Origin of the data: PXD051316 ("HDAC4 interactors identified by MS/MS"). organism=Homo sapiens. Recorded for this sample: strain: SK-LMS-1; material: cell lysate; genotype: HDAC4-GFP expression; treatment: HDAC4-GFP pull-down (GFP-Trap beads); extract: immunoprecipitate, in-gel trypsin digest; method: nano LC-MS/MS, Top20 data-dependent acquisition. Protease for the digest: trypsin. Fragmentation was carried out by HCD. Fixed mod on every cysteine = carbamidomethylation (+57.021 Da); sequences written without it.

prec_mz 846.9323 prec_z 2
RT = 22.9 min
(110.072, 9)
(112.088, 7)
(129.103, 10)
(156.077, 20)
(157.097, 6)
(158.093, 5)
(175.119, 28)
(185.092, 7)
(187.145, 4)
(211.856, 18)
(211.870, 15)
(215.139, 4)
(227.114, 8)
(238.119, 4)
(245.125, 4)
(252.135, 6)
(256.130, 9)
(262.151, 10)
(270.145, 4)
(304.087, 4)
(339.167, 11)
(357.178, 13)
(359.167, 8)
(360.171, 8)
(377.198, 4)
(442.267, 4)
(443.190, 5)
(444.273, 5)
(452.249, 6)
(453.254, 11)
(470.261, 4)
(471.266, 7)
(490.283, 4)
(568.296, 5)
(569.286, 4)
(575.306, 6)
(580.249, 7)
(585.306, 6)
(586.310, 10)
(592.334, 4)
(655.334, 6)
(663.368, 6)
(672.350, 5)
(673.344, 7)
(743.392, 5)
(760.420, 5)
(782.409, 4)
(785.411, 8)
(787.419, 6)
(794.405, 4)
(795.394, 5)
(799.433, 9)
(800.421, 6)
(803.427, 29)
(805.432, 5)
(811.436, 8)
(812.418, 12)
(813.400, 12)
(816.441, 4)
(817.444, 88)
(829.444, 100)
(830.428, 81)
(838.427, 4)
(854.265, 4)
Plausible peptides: {"KATLEELQTVHSEAH": "70%", "none of these": "30%"}
Identified fragments: y1 (156.077) | y2 (227.114) | y4 (443.190) | y5 (580.249) | b6-NH3 (655.334) | p-NH3(2+) (838.427) | H immonium (110.072)